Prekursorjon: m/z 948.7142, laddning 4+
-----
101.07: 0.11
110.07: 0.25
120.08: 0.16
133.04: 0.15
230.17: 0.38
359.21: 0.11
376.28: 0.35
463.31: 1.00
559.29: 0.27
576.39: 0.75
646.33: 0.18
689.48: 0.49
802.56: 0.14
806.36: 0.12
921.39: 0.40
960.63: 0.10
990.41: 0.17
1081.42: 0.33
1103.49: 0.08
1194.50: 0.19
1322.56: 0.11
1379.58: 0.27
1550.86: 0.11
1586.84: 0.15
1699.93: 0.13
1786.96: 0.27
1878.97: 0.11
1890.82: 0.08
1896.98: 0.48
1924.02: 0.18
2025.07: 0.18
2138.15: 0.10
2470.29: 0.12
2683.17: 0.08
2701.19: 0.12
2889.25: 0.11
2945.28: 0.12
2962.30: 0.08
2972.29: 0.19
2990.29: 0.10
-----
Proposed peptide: no confident match
Measured neutral mass: 3790.828 Da

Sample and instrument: Source species: Homo sapiens. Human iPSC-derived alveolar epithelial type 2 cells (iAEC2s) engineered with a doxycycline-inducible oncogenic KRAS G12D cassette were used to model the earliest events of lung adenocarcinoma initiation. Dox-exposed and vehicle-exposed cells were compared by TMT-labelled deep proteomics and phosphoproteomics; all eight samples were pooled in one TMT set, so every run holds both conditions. The peptides come from proteins digested with trypsin. The instrument was Q Exactive HF-X. Processing: isotope clusters collapsed and converted to charge 1; other peaks left as measured.